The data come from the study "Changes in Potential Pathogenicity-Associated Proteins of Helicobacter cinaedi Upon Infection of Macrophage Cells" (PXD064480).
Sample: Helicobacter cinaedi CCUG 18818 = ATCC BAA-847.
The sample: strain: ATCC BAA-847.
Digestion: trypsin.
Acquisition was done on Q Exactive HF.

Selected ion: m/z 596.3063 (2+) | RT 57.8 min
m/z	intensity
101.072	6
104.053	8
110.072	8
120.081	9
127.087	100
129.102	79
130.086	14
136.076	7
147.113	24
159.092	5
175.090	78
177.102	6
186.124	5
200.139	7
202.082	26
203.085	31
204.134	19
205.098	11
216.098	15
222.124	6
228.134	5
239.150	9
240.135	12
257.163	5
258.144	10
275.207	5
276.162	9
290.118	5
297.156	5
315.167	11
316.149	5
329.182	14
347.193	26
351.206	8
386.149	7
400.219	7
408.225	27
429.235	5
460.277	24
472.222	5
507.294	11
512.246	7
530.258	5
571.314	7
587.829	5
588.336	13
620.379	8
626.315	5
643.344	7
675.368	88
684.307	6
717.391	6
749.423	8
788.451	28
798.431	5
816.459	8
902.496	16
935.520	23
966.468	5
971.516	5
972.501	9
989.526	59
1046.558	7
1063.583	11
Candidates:
#1 AMSNISQLAEK 0.99
Modified residues: none | Chemical formula: C49H86N14O18S | Monoisotopic mass: 1190.5965 Da | Mass error: +1.3 ppm | Backbone bonds with an ion: 8 of 10 | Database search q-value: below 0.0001 | Taxon: Helicobacter cinaedi | Measured neutral mass: 1190.598 Da
Peaks accounted for:
  101.072 imm. Q
  104.053 imm. M
  129.102 y(1)-H2O
  130.086 y(1)-NH3
  147.113 y(1)
  175.090 a(2)
  200.139 int NI-CO
  202.082 int SN
  203.085 b(2)
  216.098 int SQ
  228.134 int NI
  258.144 y(2)-H2O
  290.118 b(3)
  297.156 int SNI-H2O
  315.167 int SNI
  329.182 y(3)-H2O
  347.193 y(3)
  386.149 b(4)-H2O
  400.219 int SQLA
  460.277 y(4)
  571.314 y(5)-NH3
  588.336 y(5)
  675.368 y(6)
  788.451 y(7)
  902.496 y(8)
  971.516 y(9)-H2O
  972.501 y(9)-NH3
  989.526 y(9)
Probable second peptide in the scan: KQSVELVGFGK (2+), giving y(2) 204.134, b(2) 257.163, y(3) 351.206, y(4) 408.225, y(5) 507.294, y(6) 620.379, y(7) 749.423, y(9) 935.520, y(10) 1063.583